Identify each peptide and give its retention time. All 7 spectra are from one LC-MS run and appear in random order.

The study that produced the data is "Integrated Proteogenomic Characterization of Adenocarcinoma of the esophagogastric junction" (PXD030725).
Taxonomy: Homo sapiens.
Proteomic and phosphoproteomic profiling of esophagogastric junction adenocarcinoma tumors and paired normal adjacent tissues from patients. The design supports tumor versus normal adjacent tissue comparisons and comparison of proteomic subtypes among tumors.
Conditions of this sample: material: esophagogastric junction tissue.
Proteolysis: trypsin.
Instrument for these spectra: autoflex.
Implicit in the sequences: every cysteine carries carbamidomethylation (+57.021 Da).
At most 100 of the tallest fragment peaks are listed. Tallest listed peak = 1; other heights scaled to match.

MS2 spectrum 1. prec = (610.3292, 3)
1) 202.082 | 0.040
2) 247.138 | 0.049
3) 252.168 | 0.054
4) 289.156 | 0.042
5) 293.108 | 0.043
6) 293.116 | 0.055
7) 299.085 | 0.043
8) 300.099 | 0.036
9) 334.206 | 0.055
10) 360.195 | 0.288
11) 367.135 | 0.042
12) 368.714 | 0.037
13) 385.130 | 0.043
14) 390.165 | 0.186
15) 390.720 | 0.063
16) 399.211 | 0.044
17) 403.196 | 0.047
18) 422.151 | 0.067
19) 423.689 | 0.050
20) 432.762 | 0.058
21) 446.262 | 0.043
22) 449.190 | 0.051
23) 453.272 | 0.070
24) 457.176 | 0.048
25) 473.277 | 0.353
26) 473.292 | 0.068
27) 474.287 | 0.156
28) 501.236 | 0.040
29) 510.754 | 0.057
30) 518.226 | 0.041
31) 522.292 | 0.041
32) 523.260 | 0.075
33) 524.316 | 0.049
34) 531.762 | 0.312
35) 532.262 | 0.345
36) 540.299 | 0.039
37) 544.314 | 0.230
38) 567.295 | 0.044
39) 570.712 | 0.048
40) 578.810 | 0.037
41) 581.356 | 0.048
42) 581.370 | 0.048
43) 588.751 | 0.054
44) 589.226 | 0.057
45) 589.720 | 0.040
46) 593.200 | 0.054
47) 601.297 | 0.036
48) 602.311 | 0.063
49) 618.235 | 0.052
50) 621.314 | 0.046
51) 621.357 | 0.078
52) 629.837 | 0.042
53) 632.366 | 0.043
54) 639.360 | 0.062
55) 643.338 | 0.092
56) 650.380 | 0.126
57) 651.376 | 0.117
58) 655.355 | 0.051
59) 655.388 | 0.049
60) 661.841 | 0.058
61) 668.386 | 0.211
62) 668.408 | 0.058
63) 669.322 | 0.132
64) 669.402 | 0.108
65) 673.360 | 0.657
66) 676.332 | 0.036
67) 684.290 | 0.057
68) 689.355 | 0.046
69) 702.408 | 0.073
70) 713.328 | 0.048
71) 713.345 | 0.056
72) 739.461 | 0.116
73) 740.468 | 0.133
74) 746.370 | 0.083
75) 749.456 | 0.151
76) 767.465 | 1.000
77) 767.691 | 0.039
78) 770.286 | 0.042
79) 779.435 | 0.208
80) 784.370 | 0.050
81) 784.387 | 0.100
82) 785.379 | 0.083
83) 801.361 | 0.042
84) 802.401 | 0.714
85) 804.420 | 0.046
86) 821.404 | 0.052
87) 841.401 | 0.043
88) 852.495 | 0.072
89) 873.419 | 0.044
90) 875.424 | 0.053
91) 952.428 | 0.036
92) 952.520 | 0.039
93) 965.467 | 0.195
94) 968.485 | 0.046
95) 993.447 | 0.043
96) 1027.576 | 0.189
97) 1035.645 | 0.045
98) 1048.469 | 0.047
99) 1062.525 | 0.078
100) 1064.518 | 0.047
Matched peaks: b(7) (767.465), y(7) (802.401), y(6) (673.360), y(4) (473.277), y(9)^2 M+1 (532.262), y(9)^2 (531.762), y(3) (360.195), y(5) (544.314), y(8) (965.467), b(9) (1027.576), int(PYE) (390.165), b(7)-H2O (749.456), b(6)-H2O (650.380), b(6)-NH3 (651.376), y(7)-H2O (784.387), b(11)^2 (643.338), y(7)-NH3 (785.379), y(9) (1062.525), y(9)-NH3^2 (523.260), int(PLLE) (453.272), int(YEE) (422.151), b(8)^2 (432.762), b(6) (668.408), y(6)-H2O (655.355), b(5) (581.370), y(2) (289.156), int(PLLES) (540.299), b(10)^2 (578.810)
Peptide: KPLLESVPYEEALANR, very strong, 99%
tR = 52.5 min

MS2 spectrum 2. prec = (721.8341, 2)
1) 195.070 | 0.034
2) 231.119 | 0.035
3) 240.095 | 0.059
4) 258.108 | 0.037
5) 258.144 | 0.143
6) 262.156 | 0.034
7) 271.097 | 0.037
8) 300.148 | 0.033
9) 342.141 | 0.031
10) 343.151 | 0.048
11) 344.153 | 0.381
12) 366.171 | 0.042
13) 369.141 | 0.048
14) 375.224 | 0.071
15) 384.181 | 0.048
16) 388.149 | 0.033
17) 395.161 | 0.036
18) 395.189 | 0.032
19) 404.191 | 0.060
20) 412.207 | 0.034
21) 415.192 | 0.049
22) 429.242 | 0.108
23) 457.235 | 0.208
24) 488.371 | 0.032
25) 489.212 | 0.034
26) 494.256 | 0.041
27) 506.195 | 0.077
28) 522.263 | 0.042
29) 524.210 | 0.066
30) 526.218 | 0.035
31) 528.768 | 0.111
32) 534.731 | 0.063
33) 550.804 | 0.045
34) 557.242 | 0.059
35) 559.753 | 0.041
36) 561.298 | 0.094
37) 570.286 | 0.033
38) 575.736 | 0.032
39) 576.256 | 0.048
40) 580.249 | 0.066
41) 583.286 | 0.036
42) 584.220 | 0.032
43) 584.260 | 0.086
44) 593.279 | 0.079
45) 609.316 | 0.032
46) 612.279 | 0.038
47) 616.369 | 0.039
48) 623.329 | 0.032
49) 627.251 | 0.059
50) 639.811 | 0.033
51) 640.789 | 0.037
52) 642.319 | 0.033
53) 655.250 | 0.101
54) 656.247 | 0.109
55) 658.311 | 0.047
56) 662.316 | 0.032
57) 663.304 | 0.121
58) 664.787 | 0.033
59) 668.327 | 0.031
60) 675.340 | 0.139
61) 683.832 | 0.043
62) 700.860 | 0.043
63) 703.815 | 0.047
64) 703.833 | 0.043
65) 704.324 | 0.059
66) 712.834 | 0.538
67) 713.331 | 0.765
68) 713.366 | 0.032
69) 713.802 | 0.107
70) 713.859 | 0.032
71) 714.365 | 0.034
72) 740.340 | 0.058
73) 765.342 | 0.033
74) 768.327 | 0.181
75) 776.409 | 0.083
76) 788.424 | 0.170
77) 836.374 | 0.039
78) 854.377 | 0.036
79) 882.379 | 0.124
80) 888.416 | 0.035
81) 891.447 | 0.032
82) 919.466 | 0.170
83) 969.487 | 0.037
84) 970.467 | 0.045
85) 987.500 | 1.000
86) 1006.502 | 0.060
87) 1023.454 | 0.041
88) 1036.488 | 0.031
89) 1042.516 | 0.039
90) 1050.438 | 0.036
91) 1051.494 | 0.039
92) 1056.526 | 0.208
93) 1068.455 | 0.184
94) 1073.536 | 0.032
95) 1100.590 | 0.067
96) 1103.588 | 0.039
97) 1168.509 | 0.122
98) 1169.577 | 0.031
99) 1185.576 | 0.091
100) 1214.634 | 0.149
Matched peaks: p-NH3^2 (713.331), p-H2O^2 (712.834), y(8) (1056.526), b(8) (1068.455), b(6) (768.327), y(6) (788.424), y(7) (919.466), y(2)-H2O (258.144), y(5) (675.340), b(7) (882.379), y(8)^2 (528.768), b(5) (655.250), y(4) (561.298), y(9) (1185.576), b(9)^2 (584.260), y(9)^2 (593.279), b(4)-H2O (506.195), y(3) (375.224), b(4) (524.210), b(8)^2 (534.731), a(5) (627.251), b(2)-H2O (240.095), a(6) (740.340), b(3)-H2O (369.141), y(5)-NH3 (658.311), b(2) (258.108), b(8)-H2O (1050.438), a(7) (854.377), b(8)-NH3^2 (526.218)
Peptide: EQEHMINWVEK, very strong, 99%
tR = 32.9 min

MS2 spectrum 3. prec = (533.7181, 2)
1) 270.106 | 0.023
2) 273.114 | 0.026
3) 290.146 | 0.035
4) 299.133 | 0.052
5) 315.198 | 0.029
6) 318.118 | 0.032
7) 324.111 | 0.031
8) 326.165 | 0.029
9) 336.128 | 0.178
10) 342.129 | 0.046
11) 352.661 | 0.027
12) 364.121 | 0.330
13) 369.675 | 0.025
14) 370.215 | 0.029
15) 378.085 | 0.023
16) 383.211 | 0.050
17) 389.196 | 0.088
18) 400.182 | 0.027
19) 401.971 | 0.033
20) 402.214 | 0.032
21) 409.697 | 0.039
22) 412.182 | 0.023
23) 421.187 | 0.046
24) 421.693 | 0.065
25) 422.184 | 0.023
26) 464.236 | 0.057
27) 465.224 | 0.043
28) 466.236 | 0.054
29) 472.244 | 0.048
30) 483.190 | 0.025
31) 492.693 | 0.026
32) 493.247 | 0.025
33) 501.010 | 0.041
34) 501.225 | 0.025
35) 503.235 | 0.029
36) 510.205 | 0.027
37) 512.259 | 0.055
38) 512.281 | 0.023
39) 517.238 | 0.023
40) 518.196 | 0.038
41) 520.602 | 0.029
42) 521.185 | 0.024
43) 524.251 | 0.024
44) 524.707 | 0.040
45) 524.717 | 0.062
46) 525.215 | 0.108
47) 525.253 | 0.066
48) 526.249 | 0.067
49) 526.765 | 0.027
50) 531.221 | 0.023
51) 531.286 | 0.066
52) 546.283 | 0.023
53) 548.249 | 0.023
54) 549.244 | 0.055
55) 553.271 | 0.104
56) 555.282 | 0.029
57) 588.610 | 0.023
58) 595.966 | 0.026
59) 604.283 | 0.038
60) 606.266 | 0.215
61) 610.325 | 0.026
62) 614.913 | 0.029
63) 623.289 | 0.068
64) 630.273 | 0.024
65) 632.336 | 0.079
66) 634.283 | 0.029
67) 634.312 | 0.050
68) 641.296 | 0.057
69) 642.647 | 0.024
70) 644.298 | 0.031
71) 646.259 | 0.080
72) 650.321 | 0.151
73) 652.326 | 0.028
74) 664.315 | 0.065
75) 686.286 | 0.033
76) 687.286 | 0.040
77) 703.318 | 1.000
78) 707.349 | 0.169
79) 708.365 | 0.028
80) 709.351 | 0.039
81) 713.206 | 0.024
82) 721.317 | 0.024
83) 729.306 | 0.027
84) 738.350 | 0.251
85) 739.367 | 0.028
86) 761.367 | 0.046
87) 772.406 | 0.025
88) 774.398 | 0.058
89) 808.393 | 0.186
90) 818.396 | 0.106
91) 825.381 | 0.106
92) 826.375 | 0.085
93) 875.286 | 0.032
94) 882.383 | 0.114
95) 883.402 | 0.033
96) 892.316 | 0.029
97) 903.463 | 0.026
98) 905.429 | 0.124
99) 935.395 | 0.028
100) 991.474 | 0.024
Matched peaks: y(6) (703.318), b(3) (364.121), y(5) (606.266), a(3) (336.128), p-NH3^2 (525.215), b(6) (646.259), p-H2O^2 (524.717), y(4) (549.244), y(3) (421.187), b(5) (518.196), y(2) (290.146), y(6)-NH3 (686.286), b(8)-NH3 (875.286), b(8) (892.316), y(2)-NH3 (273.114), y(7)-NH3^2 (412.182)
Peptide: [-17.0265]-QDHPGQMDR, very strong, 99%
Further peaks fit a co-eluting peptide: EETGPSYQR/2 at m/z 533.74, with y(4) (553.271), y(5) (650.321), y(6) (707.349), y(7) (808.393)
tR = 8.4 min

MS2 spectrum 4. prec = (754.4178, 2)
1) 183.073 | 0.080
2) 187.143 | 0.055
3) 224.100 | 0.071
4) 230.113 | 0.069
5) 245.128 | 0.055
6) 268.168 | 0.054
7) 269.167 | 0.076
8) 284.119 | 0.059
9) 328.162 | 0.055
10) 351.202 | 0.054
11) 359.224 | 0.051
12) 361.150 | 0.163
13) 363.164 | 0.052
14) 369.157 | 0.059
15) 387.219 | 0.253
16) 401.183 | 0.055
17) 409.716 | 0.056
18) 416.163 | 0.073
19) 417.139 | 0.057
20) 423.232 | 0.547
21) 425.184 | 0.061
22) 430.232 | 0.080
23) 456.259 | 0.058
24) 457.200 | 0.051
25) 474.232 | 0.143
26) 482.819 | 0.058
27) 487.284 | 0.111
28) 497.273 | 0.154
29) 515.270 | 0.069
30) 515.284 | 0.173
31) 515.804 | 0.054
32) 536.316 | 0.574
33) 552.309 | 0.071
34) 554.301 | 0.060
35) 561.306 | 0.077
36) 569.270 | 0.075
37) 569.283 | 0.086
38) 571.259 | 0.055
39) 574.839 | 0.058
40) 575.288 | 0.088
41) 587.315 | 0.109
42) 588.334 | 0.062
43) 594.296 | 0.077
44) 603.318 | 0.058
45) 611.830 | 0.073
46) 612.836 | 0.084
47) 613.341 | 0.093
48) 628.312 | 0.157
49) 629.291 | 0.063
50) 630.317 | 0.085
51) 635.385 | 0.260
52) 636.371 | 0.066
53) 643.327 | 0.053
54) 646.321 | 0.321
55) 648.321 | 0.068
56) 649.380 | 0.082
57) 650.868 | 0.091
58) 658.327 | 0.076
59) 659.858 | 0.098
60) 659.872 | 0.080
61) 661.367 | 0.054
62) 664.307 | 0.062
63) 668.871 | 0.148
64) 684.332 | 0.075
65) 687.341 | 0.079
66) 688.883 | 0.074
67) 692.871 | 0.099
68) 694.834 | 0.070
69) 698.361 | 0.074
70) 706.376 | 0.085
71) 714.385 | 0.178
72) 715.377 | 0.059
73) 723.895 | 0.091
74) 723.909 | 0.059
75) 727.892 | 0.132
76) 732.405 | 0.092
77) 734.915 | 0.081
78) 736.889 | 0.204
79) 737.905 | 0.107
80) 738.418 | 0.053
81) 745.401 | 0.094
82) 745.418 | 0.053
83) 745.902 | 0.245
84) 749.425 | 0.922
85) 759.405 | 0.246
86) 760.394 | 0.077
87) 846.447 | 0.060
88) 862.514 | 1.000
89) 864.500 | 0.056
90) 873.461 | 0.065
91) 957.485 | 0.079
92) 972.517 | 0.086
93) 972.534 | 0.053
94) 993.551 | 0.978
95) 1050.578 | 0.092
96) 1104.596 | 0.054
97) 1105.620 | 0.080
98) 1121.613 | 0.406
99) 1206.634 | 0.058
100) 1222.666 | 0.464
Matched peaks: y(7) (862.514), y(8) (993.551), y(6) (749.425), y(4) (536.316), y(3) (423.232), y(10) (1222.666), y(9) (1121.613), b(6) (646.321), y(5) (635.385), b(4) (387.219), b(7) (759.405), p-NH3^2 (745.902), b(5) (515.284), int(TQM) (361.150), b(6)-H2O (628.312), y(8)^2 (497.273), a(5) (487.284), y(11)-NH3^2 (659.858), y(6)-NH3 (732.405), b(9) (972.517), y(9)^2 (561.306), y(10)^2 (611.830), y(9)-H2O^2 (552.309), int(TQ) (230.113), b(8) (873.461), b(6)-NH3 (629.291), y(10)-NH3^2 (603.318), b(3)-H2O (268.168), y(9)-NH3 (1104.596), p-H2O^2 (745.418)
Peptide: ATLTQMLNVIFTR, very strong, 99%
tR = 85.5 min

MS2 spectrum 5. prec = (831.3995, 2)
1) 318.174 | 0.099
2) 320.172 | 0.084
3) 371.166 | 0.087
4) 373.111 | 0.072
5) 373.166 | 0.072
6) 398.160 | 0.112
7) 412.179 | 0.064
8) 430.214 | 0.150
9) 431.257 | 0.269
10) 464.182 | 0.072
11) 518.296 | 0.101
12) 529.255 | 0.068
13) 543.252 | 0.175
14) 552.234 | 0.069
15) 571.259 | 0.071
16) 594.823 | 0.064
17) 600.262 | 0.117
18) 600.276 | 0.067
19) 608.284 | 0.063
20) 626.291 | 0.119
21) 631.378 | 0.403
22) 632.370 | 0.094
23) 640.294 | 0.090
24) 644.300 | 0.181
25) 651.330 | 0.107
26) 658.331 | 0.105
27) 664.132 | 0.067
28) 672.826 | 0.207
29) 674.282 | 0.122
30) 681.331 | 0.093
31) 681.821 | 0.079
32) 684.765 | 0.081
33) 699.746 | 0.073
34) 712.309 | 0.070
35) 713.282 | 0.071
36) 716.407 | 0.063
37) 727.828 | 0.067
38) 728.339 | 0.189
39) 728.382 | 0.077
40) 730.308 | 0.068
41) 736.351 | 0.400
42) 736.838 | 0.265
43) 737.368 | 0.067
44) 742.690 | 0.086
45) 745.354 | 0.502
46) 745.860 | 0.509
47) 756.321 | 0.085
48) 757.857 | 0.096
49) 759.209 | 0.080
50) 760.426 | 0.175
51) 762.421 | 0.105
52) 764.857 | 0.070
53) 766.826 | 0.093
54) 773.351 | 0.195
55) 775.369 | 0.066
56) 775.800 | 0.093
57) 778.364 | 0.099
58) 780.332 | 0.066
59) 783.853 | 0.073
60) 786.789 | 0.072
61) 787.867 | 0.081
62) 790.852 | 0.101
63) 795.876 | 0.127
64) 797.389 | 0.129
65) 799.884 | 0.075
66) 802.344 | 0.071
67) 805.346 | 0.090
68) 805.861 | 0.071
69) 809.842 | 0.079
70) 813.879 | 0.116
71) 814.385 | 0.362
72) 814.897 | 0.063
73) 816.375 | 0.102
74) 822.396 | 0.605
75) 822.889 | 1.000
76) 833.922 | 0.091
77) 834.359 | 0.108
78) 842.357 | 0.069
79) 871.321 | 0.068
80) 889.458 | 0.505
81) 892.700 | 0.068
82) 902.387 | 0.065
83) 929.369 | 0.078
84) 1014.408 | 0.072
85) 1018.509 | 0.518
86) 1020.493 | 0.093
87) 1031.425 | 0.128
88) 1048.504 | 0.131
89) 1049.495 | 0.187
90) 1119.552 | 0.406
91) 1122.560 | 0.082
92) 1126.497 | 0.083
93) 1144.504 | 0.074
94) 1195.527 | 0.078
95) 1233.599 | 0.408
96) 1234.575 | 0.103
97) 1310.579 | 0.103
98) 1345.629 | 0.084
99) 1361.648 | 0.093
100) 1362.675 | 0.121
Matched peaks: p-NH3^2 (822.889), p-H2O^2 (822.396), y(9) (1018.509), y(13)^2 M+1 (745.860), y(8) (889.458), y(13)^2 (745.354), y(11) (1233.599), y(10) (1119.552), y(6) (631.378), y(13)-H2O^2 (736.351), y(4) (431.257), y(13)-NH3^2 (736.838), y(12)-NH3^2 (672.826), b(7) (773.351), b(6) (644.300), b(5) (543.252), y(7) (760.426), b(9) (1031.425), y(14)^2 (795.876), b(6)-H2O (626.291), y(5) (518.296), y(3) (318.174), y(12) (1361.648), y(12)^2 (681.331), int(QQN) (371.166), b(7)-NH3 (756.321), b(10)-H2O (1126.497), b(10) (1144.504), b(9)-NH3 (1014.408), b(8) (902.387), b(4)-NH3 (412.179), y(11)-H2O^2 (608.284)
Peptide: ATQQNTEEELSLGNK, very strong, 99%
tR = 24.6 min

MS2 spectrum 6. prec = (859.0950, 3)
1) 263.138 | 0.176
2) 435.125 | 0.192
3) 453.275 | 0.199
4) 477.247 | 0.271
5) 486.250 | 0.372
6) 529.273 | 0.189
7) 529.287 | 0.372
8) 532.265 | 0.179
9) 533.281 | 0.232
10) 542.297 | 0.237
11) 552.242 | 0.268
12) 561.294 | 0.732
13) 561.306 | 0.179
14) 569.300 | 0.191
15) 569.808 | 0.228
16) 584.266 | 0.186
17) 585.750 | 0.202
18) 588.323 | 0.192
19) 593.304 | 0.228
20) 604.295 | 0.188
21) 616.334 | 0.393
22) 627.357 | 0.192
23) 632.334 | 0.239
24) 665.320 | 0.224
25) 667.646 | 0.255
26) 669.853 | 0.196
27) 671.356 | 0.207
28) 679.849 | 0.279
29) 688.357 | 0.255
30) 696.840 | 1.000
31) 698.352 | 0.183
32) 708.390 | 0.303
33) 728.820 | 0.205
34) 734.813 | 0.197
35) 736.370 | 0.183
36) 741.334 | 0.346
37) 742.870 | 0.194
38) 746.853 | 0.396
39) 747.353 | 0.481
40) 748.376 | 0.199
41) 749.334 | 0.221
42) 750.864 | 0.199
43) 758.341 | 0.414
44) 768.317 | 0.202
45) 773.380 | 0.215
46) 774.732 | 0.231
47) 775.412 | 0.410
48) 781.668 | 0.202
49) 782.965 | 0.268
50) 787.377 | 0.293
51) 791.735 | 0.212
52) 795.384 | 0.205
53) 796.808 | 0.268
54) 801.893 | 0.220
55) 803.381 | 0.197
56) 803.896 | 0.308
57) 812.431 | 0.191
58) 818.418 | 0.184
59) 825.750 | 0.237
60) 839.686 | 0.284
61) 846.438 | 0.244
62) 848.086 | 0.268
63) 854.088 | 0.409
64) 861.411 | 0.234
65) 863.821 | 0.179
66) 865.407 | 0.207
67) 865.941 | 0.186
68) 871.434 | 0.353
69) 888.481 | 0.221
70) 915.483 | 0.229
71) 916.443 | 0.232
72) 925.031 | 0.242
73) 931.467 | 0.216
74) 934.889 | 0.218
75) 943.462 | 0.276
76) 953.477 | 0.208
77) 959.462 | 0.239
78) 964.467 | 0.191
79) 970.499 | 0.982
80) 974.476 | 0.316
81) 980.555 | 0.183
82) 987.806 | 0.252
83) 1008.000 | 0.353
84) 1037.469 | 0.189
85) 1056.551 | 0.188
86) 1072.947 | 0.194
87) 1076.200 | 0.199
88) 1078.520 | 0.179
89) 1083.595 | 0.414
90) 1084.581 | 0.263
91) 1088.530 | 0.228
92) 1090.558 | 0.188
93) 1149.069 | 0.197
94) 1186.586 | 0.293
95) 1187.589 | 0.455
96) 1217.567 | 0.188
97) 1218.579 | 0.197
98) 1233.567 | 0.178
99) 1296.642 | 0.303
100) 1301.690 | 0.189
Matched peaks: b(8) (970.499), y(12)^2 M+1 (747.353), b(6) (758.341), b(9) (1083.595), y(12)^2 (746.853), b(7) (871.434), b(17)^2 (1008.000), b(6)-NH3 (741.334), y(8) (974.476), b(11)^2 (679.849), b(8)-NH3^2 (477.247), y(7) (846.438), y(5) (632.334), b(9)^2 (542.297), b(9)-H2O^2 (533.281), y(9) (1088.530), b(8)-NH3 (953.477), b(11)-NH3^2 (671.356), b(19)-NH3^2 (1149.069), y(10) M+1 (1218.579), y(10) (1217.567), y(4) (561.306)
Peptide: QHLSEYLVLFQENQDVAWLDK, very strong, 98%
Further peaks fit a co-eluting peptide: HGLEVIYMIEPIDEYCVQQLK/3 at m/z 859.76, with y(6) (775.412), b(7) (812.431), b(8) (943.462), b(9) (1056.551)
tR = 78.9 min

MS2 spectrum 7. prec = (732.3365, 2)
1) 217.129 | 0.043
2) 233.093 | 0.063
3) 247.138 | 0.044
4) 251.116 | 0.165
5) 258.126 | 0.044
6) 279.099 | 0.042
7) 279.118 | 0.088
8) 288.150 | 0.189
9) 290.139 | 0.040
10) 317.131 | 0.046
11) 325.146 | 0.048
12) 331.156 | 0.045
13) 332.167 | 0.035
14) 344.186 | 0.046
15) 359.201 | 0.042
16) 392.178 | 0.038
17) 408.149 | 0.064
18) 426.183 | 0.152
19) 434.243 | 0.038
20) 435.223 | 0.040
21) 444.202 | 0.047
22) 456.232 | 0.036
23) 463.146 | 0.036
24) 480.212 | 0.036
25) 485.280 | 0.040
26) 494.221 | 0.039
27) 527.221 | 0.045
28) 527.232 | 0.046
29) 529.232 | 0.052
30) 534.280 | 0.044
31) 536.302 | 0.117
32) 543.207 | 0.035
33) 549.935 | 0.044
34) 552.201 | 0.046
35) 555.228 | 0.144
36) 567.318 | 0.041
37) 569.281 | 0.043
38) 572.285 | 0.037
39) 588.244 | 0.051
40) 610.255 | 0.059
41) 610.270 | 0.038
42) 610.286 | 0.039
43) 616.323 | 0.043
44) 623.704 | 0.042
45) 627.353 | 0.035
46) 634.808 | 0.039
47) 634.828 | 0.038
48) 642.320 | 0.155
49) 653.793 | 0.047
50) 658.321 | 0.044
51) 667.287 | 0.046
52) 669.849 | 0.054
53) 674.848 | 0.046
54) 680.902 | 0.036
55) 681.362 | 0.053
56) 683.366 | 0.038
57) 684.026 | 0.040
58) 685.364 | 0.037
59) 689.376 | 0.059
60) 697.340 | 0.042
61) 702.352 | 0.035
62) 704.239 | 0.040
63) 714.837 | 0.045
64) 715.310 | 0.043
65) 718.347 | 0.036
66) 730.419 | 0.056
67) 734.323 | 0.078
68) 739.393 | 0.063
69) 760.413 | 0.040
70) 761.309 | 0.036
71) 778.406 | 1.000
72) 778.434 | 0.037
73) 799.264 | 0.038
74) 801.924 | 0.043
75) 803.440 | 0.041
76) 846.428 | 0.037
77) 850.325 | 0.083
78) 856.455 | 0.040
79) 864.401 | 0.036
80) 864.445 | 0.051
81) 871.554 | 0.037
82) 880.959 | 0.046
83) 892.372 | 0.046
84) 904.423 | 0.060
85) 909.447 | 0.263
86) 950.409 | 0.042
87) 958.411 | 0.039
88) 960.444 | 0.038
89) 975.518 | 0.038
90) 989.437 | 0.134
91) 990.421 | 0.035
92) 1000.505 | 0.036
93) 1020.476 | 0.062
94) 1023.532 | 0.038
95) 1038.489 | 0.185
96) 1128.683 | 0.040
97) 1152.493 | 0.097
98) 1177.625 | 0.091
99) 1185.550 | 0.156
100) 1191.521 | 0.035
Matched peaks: y(7) (778.406), y(8) (909.447), y(3)-NH3 (288.150), y(9) (1038.489), y(10) (1185.550), b(3) (426.183), b(4) (555.228), b(2) (279.118), y(9)-H2O (1020.476), y(6) (681.362), a(4) (527.232), y(5) (534.280), y(7)-H2O (760.413)
Peptide: FMFEMPFTQTGK, very strong, 99%
tR = 75.9 min